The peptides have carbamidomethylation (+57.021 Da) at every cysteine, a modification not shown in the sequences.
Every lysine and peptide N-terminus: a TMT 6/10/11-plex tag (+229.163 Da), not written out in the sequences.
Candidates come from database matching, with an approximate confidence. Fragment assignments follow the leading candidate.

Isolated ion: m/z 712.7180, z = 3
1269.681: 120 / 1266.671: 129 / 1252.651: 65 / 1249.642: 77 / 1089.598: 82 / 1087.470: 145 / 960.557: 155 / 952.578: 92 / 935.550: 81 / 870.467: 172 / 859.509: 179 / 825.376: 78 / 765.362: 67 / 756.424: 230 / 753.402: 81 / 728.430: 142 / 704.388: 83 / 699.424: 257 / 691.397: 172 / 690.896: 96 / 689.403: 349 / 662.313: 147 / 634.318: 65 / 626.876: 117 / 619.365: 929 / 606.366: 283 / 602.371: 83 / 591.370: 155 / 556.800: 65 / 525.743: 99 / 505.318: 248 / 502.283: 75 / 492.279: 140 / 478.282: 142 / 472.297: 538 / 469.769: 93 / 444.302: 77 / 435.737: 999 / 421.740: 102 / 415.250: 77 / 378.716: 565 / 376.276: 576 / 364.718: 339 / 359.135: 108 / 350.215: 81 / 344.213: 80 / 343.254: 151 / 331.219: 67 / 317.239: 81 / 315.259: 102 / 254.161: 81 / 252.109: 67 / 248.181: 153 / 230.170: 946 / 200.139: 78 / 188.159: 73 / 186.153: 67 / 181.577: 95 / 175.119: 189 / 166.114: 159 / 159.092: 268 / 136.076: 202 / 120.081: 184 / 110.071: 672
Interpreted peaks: 110.071 (immonium H), 120.081 (immonium F), 230.170 (tag ion), 252.109 (int HN), 315.259 (a1), 343.254 (b1), 376.276 (y1), 378.716 (b4^2+), 435.737 (b5^2+), 444.302 (a2), 472.297 (b2), 492.279 (b6^2+), 505.318 (y2), 556.800 (b7^2+), 591.370 (a3), 606.366 (y3), 619.365 (b3), 689.403 (y4-64), 728.430 (a4), 753.402 (y4), 756.424 (b4), 859.509 (y6-64), 870.467 (b5), 960.557 (y7-64), 1089.598 (y8-64), 1252.651 (b9-18), 1266.671 (y9)
Leading candidate: LEFHNIETGIM[+15.9949]TEK
Confidence: 0.99
Monoisotopic mass: 2135.1338 Da
Precursor error: -0.8 ppm
Intensity explained: 65%
Observed mass: 2135.132 Da
Order taken from the database: T8-I10

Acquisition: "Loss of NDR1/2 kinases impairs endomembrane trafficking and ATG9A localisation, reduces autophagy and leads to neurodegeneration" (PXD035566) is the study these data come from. The specimen is from Mus musculus. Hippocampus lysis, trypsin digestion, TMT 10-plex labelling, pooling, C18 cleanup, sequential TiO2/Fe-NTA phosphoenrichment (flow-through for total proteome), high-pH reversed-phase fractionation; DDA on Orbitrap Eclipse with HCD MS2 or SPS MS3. Proteolysis: trypsin. The fragmentation method was HCD, and the measurements were made on Orbitrap Eclipse.